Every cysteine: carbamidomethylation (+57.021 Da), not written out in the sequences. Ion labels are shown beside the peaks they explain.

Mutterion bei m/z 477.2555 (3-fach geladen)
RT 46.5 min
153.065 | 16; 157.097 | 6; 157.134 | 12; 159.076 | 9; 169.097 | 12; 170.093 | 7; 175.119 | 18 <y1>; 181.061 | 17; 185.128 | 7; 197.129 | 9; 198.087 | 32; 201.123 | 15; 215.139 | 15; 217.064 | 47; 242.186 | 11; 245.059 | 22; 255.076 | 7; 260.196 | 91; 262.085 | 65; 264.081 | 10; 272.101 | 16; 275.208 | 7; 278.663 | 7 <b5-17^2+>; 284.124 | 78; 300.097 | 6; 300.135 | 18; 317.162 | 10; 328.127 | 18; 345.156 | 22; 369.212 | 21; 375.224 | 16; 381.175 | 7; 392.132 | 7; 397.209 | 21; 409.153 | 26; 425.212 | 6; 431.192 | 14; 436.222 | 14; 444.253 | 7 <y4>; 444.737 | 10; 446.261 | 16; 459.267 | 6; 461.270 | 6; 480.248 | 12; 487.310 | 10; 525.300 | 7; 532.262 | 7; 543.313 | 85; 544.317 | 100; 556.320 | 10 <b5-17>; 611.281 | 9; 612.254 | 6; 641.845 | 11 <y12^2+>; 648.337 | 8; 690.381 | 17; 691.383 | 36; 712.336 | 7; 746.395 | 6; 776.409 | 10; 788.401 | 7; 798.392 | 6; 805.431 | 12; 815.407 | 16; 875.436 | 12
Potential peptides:
#1 FGIVRDPSNPTAR [very likely, 90%]
Modified residues: none; Theoretical neutral mass: 1428.7474 Da; Backbone bonds with an ion: 3 of 12; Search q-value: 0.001; Protein match: Aldo/keto reductase (Rmet_3528, Q1LHH6); Protein positions: 84-96; Residues whose order the peaks leave open: G2-N9, P10-A12
Likely co-fragmented peptide: M(+15.99)NFPADLK (2+), giving 260.196 y2 | 262.085 b2 | 375.224 y3 | 409.153 b3 | 446.261 y4 | 543.313 y5 | 690.381 y6

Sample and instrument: The sample was prepared from Cupriavidus metallidurans CH34. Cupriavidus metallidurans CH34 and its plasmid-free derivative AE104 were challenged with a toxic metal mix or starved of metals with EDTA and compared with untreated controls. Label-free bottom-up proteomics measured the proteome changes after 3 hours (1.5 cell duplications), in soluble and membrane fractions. Experimental condition: medium: Tris-buffered mineral salt medium with sodium gluconate. Protease used: trypsin. Setup: Orbitrap Exploris 480, HCD.